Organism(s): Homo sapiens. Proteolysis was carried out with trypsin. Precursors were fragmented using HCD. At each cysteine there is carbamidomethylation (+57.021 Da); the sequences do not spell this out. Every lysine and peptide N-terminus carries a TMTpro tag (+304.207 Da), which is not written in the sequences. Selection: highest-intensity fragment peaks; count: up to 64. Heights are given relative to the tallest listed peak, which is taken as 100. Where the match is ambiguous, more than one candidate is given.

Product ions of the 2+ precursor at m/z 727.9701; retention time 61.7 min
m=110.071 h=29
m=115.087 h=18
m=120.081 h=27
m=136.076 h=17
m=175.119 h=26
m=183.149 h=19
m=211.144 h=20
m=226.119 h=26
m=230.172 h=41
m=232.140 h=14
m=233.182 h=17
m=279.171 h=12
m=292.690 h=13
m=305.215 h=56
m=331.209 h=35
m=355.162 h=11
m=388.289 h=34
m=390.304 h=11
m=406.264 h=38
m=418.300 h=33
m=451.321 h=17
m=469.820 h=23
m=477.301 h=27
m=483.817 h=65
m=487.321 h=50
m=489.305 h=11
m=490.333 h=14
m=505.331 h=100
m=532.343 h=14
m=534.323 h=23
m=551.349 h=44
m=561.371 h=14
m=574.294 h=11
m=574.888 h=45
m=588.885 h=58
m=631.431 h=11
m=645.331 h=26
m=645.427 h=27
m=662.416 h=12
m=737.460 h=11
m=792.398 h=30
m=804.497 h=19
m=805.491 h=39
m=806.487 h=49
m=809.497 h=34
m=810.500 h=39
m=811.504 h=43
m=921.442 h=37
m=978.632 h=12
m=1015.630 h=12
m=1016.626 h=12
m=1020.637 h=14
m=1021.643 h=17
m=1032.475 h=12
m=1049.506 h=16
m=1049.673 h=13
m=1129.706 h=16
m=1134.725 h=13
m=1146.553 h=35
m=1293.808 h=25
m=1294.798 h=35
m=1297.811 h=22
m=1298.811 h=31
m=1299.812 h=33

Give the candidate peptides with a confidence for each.
#1 TAGKPILF, fairly high

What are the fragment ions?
{"F immonium": 120.08, "y2": 279.17, "whole tag": 305.22, "b1": 406.26, "b2": 477.30, "b4^2": 483.82, "y4": 489.31, "b5^2": 532.34, "b3": 534.32, "b6^2": 588.89, "b7^2": 645.43, "y6": 978.63, "y7": 1049.67}

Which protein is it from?
Ceramide transfer protein (CERT1, Q9Y5P4), residues 617 to 624.

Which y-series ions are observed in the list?
y2, y4, y6 and y7.